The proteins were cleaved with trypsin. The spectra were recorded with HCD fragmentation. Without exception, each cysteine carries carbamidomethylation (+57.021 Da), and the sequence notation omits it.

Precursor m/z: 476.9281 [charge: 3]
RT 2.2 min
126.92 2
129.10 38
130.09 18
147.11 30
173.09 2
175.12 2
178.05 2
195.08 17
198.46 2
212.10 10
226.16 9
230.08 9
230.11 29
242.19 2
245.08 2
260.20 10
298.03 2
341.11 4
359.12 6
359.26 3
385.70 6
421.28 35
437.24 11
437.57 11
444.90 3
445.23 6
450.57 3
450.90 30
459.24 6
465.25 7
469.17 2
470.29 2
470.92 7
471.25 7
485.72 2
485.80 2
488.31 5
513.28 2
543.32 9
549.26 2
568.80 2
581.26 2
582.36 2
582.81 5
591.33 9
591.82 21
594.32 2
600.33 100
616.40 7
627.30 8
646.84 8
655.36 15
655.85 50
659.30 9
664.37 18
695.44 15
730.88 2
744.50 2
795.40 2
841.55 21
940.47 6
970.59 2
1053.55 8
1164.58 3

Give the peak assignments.
| m/z | ion |
|---|---|
| 147.11 | y1 +K |
| 260.20 | y2 +I |
| 359.26 | y3 +V |
| 488.31 | y4 +E |
| 616.40 | y5 +K |
| 744.50 | y6 +K |
| 841.55 | y7 +P |
| 421.28 | y7^2+ |
| 970.59 | y8 +E |
| 485.80 | y8^2+ |
| 543.32 | y9^2+ +D |
| 600.33 | y10^2+ +N |
| 664.37 | y11^2+ +Q |
| 230.11 | b2 +TQ |
| 129.10 | y1-H2O |
| 130.09 | y1-NH3 |
| 242.19 | y2-H2O |
| 470.29 | y4-H2O |
| 591.33 | y10-H2O^2+ |
| 591.82 | y10-NH3^2+ |
| 655.36 | y11-H2O^2+ |
| 655.85 | y11-NH3^2+ |
| 212.10 | b2-H2O |
| 470.92 | prec-H2O^3+ |
| 471.25 | prec-NH3^3+ |
| 226.16 | internal PK |
| 230.08 | internal ND |
| 245.08 | internal DE |
| 341.11 | internal NDE-H2O |
| 359.12 | internal NDE |
| 582.36 | internal PKKEV |
| 695.44 | internal PKKEVI |

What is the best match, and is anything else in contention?
TQNDEPKKEVIK, secure, 99%

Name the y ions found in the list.
y1, y2, y3, y4, y5, y6, y7, y8, y9, y10 and y11.